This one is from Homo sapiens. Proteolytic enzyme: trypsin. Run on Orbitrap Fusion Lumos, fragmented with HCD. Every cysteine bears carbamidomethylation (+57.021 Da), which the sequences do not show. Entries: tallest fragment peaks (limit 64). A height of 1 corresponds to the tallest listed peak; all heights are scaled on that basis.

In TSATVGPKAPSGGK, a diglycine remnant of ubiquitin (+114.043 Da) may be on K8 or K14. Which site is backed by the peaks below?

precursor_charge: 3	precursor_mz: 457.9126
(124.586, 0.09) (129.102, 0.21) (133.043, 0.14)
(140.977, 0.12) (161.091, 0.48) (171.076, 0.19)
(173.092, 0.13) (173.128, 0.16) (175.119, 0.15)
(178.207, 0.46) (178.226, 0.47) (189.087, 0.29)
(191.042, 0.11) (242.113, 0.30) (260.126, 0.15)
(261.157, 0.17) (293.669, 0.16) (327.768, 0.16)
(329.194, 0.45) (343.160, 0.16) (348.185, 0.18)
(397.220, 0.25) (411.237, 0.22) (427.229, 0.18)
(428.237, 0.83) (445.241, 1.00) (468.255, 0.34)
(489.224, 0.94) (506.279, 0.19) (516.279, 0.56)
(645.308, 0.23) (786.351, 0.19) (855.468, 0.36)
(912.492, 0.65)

The modification is assigned to K8: TSATVGPK(gg)APSGGK. The ion evidence from y4 at 348.185, y5 at 445.241 and y6 at 516.279 matches a modified K8 and not a modification on K14.

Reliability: confident
Peaks accounted for:
445.241: y5
428.237: y8^2+
912.492: y9
516.279: y6
161.091: a2
855.468: y8
468.255: internal GPK(gg)A
242.113: b3-H2O
189.087: b2
397.220: internal GPK(gg)
411.237: internal PK(gg)A
129.102: y1-H2O
506.279: y10^2+
171.076: b2-H2O
427.229: y5-H2O
348.185: y4
261.157: y3
343.160: b4-H2O
260.126: b3
173.092: internal AT